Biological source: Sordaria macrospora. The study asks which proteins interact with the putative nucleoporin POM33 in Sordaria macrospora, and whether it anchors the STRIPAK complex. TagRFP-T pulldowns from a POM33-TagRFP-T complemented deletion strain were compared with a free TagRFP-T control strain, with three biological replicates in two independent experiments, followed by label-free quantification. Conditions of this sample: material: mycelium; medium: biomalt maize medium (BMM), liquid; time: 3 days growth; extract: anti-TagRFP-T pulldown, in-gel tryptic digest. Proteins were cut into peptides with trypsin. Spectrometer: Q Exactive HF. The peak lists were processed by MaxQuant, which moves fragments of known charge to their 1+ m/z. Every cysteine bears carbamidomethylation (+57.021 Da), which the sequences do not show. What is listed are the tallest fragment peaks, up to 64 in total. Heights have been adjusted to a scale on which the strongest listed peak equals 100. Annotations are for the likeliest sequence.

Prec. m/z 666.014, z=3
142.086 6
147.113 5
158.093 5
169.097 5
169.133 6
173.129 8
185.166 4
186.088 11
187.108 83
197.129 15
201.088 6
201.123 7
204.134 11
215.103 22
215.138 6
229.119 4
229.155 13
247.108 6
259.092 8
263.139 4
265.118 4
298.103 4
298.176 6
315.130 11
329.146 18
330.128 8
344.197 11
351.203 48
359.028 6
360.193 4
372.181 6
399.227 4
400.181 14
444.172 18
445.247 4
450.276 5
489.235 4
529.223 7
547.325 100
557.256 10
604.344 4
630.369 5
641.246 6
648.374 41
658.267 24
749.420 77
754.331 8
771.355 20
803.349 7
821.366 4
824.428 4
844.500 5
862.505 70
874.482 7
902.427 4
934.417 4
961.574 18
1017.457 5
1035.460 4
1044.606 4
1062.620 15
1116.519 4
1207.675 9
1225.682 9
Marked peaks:
147.11  y1
158.09  internal NA-CO
169.13  internal PV-CO
173.13  internal TV-CO
186.09  internal NA
187.11  a2
197.13  internal PV
201.09  internal AE
201.12  internal TV
204.13  y2
215.10  b2
215.14  internal LT
247.11  internal YT-H2O
259.09  internal EE
265.12  internal YT
298.18  internal TPV
315.13  internal NAE
329.15  b3
330.13  internal AEE
344.20  internal PVF
351.20  y3
399.23  internal TTPV
400.18  b4
444.17  internal NAEE
445.25  internal TPVF
450.28  y4
529.22  b5
547.33  y5
604.34  y11-H2O++
641.25  b6-NH3
648.37  y6
658.27  b6
749.42  y7
754.33  b7-NH3
771.36  b7
844.50  y8-H2O
862.51  y8
934.42  b8
961.57  y9
1017.46  b9-H2O
1035.46  b9
1044.61  y10-H2O
1062.62  y10
1116.52  b10-H2O
1207.68  y11-H2O
1225.68  y11
Proposed sequence: DVNAEEIYTVLTTPVFGK
How sure: firm, 99%
Runners-up: none
Modified residues: none
Calculated mass: 1995.0201 Da
Share of listed intensity explained: 88%
Order not fixed by the main ion series: D1-V2